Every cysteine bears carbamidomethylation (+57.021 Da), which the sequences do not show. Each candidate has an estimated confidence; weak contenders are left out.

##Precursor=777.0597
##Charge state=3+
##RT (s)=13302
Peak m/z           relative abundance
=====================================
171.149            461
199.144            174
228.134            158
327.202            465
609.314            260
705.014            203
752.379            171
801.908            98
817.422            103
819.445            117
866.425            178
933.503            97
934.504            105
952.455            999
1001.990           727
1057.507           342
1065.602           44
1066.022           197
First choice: VVQVGDEVEVMVLDIDEERR (90%)
Modifications: none
Chemical formula: C98H165N27O36S
Monoisotopic mass: 2328.1631 Da
Explained intensity: 83%
Cleavages seen: 7 of 19
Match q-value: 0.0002
From protein: 30S ribosomal protein S1 (rpsA, Q88M03)
Position in protein: 339-358
Taxon: Pseudomonas putida
Observed mass: 2328.157 Da
Order taken from the database: G5-D6, E9-D14, I15-R20
Ion assignments: 171.149 [a2], 199.144 [b2], 228.134 [internal VQ], 327.202 [b3], 752.379 [y12²⁺], 801.908 [y13²⁺], 817.422 [y6], 866.425 [y14²⁺], 952.455 [y16²⁺], 1001.990 [y17²⁺], 1057.507 [y18-NH3²⁺], 1066.022 [y18²⁺]

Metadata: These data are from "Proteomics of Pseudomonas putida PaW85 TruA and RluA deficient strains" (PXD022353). This sample is of Pseudomonas putida KT2440 origin. Conditions of this sample: strain: PaW85 (KT2440 isogenic); material: whole cells; genotype: truA deletion; medium: M9 glucose + casamino acids; time: mid-log phase. Enzyme used for proteolysis: trypsin. Analysis was carried out on LTQ Orbitrap XL.